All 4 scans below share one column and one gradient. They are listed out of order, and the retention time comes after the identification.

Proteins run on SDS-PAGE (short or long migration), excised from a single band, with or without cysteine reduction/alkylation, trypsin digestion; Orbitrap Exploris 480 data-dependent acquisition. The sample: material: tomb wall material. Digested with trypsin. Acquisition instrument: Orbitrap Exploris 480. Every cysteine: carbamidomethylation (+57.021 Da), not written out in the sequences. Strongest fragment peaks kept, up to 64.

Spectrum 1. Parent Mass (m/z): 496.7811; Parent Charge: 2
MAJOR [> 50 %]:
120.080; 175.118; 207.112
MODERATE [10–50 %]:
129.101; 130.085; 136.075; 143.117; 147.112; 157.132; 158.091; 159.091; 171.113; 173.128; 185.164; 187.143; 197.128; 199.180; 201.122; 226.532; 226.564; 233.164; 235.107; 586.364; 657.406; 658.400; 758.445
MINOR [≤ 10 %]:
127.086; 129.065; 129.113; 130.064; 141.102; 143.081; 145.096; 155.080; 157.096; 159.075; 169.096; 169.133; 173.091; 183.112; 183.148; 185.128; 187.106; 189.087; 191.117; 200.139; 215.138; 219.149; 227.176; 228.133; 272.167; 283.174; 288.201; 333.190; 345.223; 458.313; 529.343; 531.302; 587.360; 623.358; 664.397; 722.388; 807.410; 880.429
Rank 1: SFTAGALIGR [98%]
Peak annotations: 120.080 [F immonium]; 129.113 [R immonium]; 158.091 [y1-NH3]; 175.118 [y1]; 207.112 [a2]; 235.107 [b2]; 345.223 [y3]; 458.313 [y4]; 529.343 [y5]; 586.364 [y6]; 657.406 [y7]; 758.445 [y8]
Elution time: 53.5 minutes

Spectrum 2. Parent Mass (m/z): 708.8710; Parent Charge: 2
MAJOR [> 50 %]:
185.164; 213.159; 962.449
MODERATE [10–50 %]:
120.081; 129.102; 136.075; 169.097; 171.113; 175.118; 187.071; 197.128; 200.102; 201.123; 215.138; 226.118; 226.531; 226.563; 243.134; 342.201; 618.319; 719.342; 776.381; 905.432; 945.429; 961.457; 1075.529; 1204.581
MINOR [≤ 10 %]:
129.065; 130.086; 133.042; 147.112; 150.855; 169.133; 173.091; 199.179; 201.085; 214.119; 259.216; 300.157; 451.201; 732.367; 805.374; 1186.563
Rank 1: VLEIGEGTSEVQR [99%]
Peak annotations: 171.113 [internal-IG]; 175.118 [y1]; 185.164 [a2]; 187.071 [internal-GE]; 213.159 [b2]; 215.138 [internal-LE-CO]; 243.134 [internal-LE]; 300.157 [internal-EIG]; 342.201 [b3]; 618.319 [y5]; 776.381 [y7]; 905.432 [y8]; 945.429 [y9-NH3]; 962.449 [y9]; 1075.529 [y10]; 1186.563 [y11-H2O]; 1204.581 [y11]
Elution time: 41.8 minutes

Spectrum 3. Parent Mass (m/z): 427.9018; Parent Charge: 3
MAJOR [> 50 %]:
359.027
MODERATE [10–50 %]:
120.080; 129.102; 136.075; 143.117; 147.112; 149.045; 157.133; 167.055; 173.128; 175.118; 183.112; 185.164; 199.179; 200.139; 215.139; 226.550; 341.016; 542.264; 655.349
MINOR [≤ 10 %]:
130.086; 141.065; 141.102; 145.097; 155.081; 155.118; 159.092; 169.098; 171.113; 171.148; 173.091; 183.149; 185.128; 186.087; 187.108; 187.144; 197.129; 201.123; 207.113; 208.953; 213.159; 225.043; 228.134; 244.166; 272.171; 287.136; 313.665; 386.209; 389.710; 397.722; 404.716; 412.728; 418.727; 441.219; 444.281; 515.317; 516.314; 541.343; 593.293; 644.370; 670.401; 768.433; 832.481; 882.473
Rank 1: NLTANLITHER [99%]
Peak annotations: 175.118 [y1]; 200.139 [a2]; 228.134 [b2]; 287.136 [y2-NH3]; 441.219 [y3]; 542.264 [y4]; 655.349 [y5]; 768.433 [y6]; 882.473 [y7]
Elution time: 33.8 minutes

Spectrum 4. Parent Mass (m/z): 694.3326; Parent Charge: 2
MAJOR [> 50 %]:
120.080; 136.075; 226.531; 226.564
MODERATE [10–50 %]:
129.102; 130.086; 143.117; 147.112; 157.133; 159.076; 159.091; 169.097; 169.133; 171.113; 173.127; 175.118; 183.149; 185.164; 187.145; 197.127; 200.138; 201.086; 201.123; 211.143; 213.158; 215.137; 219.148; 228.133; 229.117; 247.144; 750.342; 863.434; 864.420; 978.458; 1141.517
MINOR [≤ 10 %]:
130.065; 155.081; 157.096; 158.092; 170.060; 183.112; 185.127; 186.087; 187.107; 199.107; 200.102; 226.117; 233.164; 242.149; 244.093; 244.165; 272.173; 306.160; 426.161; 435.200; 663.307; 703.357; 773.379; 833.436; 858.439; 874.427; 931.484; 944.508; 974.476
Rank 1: VFYDLSIDEMR [99%]
Peak annotations: 120.080 [F immonium]; 136.075 [Y immonium]; 158.092 [y1-NH3]; 175.118 [y1]; 219.148 [a2]; 247.144 [b2]; 306.160 [y2]; 435.200 [y3]; 663.307 [y5]; 750.342 [y6]; 863.434 [y7]; 978.458 [y8]; 1141.517 [y9]
Elution time: 77.3 minutes